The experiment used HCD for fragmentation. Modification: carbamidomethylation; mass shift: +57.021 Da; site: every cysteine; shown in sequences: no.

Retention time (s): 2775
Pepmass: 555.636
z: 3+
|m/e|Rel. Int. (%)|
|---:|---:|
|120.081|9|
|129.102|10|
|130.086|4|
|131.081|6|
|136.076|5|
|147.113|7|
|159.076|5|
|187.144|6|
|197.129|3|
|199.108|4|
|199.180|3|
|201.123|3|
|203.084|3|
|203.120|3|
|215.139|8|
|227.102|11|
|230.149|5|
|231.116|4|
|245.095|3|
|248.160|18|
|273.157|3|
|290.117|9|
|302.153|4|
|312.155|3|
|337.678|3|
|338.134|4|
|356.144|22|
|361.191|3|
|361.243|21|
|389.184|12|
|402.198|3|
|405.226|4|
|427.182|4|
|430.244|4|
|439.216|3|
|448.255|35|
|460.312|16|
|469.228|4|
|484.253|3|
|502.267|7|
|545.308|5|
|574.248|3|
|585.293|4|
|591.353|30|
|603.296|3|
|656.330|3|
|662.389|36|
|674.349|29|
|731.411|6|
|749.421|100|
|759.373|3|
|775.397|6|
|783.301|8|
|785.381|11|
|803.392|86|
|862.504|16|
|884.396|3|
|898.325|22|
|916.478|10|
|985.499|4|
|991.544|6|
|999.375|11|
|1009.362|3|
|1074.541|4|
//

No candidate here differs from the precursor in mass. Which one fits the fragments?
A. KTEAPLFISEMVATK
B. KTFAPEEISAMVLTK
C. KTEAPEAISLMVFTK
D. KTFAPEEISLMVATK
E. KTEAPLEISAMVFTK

The peptide is KTFAPEEISAMVLTK (B). Number of matched b and y ions: 3 for A, 20 for B, 4 for C, 16 for D and 3 for E.

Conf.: 0.99
Ions assigned: {"y1": 147.113, "y2": 248.160, "y3": 361.243, "y4": 460.312, "y5": 591.353, "y6": 662.389, "y7": 749.421, "y8": 862.504, "y9": 991.544, "b2": 230.149, "b4": 448.255, "b5": 545.308, "b5 2+": 273.157, "b6": 674.349, "b6 2+": 337.678, "b7": 803.392, "b7 2+": 402.198, "b8": 916.478, "b10": 1074.541, "b11 2+": 603.296, "y1-H2O": 129.102, "y1-NH3": 130.086, "y7-H2O": 731.411, "b4-H2O": 430.244, "b7-H2O": 785.381, "b9-H2O": 985.499, "a7": 775.397, "int(SA-CO)": 131.081, "int(SA)": 159.076, "int(LT-CO)": 187.144, "int(LT-H2O)": 197.129, "int(PE-CO)": 199.108, "int(IS)": 201.123, "int(AM)": 203.084, "int(MV-CO)": 203.120, "int(LT)": 215.139, "int(PE)": 227.102, "int(MV)": 231.116, "int(SAM)": 290.117, "int(AMV)": 302.153, "int(PEE-H2O)": 338.134, "int(PEE)": 356.144, "int(SAMV)": 389.184, "int(APEE)": 427.182, "int(PEEI)": 469.228, "immonium F": 120.081}